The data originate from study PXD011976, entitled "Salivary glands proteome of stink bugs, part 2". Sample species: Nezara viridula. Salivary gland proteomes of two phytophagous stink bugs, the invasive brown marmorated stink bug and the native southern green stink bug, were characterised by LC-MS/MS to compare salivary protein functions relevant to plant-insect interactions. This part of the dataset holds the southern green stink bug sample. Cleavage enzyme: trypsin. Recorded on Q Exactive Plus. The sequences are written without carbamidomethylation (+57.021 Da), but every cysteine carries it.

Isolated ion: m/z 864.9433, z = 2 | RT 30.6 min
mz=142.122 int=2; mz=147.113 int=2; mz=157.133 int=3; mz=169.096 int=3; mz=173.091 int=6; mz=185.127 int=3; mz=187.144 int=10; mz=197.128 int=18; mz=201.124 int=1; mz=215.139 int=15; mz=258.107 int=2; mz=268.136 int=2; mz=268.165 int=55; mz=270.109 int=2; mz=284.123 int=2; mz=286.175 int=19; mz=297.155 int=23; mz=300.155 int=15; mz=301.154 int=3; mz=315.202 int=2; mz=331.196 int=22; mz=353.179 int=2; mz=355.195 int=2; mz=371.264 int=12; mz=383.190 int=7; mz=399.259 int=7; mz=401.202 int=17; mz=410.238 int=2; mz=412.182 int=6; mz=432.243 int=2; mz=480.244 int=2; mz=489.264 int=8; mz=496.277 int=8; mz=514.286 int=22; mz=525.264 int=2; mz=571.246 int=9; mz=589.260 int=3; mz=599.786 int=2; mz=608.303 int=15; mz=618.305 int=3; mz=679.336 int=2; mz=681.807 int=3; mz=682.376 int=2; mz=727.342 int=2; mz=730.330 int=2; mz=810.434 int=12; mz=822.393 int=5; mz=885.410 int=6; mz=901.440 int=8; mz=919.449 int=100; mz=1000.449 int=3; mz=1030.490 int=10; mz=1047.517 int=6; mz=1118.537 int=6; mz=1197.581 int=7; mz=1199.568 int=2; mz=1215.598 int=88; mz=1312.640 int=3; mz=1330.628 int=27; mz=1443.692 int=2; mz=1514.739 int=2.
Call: LTALDPAQPGFEGTPSK - 99%
Modified residues: none
Monoisotopic mass: 1727.8730 Da
Precursor error: -0.6 ppm
Intensity explained: 90%
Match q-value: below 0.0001
Protein match: Lipase domain-containing protein (NEZAVI_LOCUS15200, A0A9P0HT25)
Measured neutral mass: 1727.872 Da
Assigned peaks: 147.113 y1, 157.133 AL-CO internal, 169.096 PA internal, 173.091 TA internal, 185.127 AL internal, 187.144 a2, 197.128 b2-H2O, 215.139 b2, 268.165 b3-H2O, 284.123 DPA internal, 286.175 b3, 297.155 PAQ internal, 300.155 ALD internal, 331.196 y3, 371.264 a4, 399.259 b4, 401.202 TALD internal, 412.182 DPAQ internal, 432.243 y4, 489.264 y5, 496.277 b5-H2O, 514.286 b5, 589.260 PGFEGT internal, 599.786 y12-NH3++, 608.303 y12++, 618.305 y6, 682.376 b7, 810.434 b8, 822.393 y8, 901.440 y9-H2O, 919.449 y9, 1030.490 y10-NH3, 1047.517 y10, 1118.537 y11, 1197.581 y12-H2O, 1215.598 y12, 1330.628 y13, 1443.692 y14, 1514.739 y15